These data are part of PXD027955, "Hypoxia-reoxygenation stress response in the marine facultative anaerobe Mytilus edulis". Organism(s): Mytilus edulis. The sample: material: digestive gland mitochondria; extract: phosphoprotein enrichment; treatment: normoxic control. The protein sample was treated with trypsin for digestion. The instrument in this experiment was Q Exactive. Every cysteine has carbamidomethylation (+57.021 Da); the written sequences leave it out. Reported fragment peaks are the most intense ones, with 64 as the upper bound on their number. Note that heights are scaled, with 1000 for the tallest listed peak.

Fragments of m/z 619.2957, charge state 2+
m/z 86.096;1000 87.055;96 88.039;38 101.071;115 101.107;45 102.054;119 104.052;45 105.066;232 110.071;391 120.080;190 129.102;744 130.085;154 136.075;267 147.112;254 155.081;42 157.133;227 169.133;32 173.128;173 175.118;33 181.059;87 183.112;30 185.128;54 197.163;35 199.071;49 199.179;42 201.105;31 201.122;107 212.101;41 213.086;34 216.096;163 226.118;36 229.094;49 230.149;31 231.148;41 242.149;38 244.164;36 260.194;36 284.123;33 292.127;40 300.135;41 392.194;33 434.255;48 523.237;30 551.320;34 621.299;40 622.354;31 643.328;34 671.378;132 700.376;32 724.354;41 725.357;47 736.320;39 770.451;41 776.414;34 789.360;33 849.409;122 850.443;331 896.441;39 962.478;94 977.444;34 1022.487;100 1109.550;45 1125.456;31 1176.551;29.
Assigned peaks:
86.10 imm L/I
88.04 imm D
101.07 imm Q
101.11 imm K
104.05 imm M
129.10 y1-H2O
130.09 y1-NH3
136.08 imm Y
147.11 y1
199.07 b2-NH3
216.10 b2
260.19 y2
300.14 internal PMA
551.32 y4
622.35 y5
850.44 y7
1022.49 y9
Candidates, best first:
1. SQGDPMAYQLK | 99%
PTMs: none
Formula: C53H84N14O18S
Calculated mass: 1236.5809 Da
Precursor mass error: -3.3 ppm
Explained intensity: 51%
Cleavages seen: 6 of 10
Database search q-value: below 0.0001
Species: Mytilus edulis
Stretches of unproven order: S1-Q2, G3-D4, P5-M6, Y8-Q9